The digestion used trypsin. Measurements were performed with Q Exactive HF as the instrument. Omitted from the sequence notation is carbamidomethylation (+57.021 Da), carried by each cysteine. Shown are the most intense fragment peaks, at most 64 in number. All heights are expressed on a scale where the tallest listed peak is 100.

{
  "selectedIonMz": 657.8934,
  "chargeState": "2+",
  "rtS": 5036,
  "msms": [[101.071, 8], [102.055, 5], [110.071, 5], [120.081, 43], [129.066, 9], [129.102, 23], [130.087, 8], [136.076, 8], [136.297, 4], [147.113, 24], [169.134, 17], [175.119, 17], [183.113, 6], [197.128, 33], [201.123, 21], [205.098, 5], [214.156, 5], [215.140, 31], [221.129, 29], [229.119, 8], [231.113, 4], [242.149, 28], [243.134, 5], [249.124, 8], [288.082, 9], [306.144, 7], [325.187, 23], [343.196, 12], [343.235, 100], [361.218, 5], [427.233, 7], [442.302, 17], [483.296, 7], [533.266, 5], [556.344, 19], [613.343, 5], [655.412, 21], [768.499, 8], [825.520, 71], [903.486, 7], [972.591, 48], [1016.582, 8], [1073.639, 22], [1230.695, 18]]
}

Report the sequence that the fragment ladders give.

The precursor ion at m/z 657.8934 carries charge 2+, so its neutral mass is 1313.772 Da.

We read the y series from the C-terminus, starting from water plus a proton (19.018):
y1 147.113: +128.095 = K
y3 343.235: +196.122 = a gap, perhaps P + V
y4 442.302: +99.067 = V
y5 556.344: +114.042 = N
y6 655.412: +99.068 = V
y7 768.499: +113.087 = L/I
y8 825.520: +57.021 = G
y9 972.591: +147.071 = F
y10 1073.639: +101.048 = T
Going from the last y ion to the whole peptide (MH+): 241.14 = a gap, perhaps L/I + Q

b ladder from the N-terminus, baseline proton = 1.007:
b? 129.066: +128.059 = a gap, perhaps Q, or A + G
b? 242.149: +113.083 = L/I
b? 343.196: +101.047 = T

So far the sequence reads [gap 128.059]LTFGLVNV[gap 196.122]K, with masses in place of the unread parts. L = Leu or Ile.

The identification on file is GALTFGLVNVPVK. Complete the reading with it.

Gap 128.059 -> GA (128.059)
Gap 196.122 -> PV (196.121)
Calculated mass 1313.771 Da; observed 1313.772 Da.

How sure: firm
Fragment assignments: 101.071 -> a2 | 120.081 -> immonium F | 129.066 -> b2 | 129.102 -> y1-H2O | 130.087 -> y1-NH3 | 147.113 -> y1 | 169.134 -> VP-CO internal | 197.128 -> VP internal | 205.098 -> FG internal | 214.156 -> a3 | 215.140 -> LT internal | 221.129 -> TF-CO internal | 231.113 -> TF-H2O internal | 242.149 -> b3 | 249.124 -> TF internal | 306.144 -> TFG internal | 325.187 -> b4-H2O | 343.196 -> b4 | 343.235 -> y3 | 442.302 -> y4 | 556.344 -> y5 | 655.412 -> y6 | 768.499 -> y7 | 825.520 -> y8 | 972.591 -> y9 | 1073.639 -> y10